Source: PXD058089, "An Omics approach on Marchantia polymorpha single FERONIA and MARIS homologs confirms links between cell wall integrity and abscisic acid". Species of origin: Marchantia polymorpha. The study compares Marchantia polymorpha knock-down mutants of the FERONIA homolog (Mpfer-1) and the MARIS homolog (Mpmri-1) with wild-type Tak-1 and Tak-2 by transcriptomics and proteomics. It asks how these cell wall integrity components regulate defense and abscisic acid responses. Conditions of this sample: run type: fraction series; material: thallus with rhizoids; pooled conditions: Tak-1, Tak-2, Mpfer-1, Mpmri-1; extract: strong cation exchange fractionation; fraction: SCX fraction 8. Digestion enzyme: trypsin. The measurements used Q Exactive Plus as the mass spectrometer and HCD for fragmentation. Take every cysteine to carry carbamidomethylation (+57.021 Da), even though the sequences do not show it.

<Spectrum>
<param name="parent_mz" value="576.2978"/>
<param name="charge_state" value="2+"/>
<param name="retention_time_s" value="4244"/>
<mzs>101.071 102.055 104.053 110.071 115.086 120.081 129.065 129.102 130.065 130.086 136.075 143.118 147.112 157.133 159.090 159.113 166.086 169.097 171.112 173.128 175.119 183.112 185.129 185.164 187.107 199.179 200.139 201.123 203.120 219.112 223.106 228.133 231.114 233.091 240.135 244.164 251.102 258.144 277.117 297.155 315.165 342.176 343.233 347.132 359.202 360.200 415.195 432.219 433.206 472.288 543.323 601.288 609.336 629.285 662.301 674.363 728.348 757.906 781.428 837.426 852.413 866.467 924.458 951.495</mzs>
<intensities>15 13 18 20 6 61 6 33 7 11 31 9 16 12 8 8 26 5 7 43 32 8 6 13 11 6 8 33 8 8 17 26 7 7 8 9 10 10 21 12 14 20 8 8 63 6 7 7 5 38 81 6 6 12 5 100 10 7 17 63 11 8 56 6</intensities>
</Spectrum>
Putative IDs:
1. GGLSYMALPSR (confident)
Chemical formula: C50H82N14O15S
Calculated monoisotopic mass: 1150.5805 Da
Cleavages seen: 7 of 10
Interpreted peaks: y1 (175.119) | y3 (359.202) | y4 (472.288) | y5 (543.323) | y6 (674.363) | y7 (837.426) | y8 (924.458) | b3 (228.133) | b4 (315.165) | y3-17 (342.176) | b4-18 (297.155) | b7-18 (662.301) | a3 (200.139) | int GL-28 (143.118) | int AL-28 (157.133) | int GL (171.112) | int LS-28 (173.128) | int LS-18 (183.112) | int AL (185.129) | int LS (201.123) | int SY-28 (223.106) | int SY-18 (233.091) | int GLS-18 (240.135) | int SY (251.102) | int GLS (258.144) | imm(M) (104.053) | imm(Y) (136.075)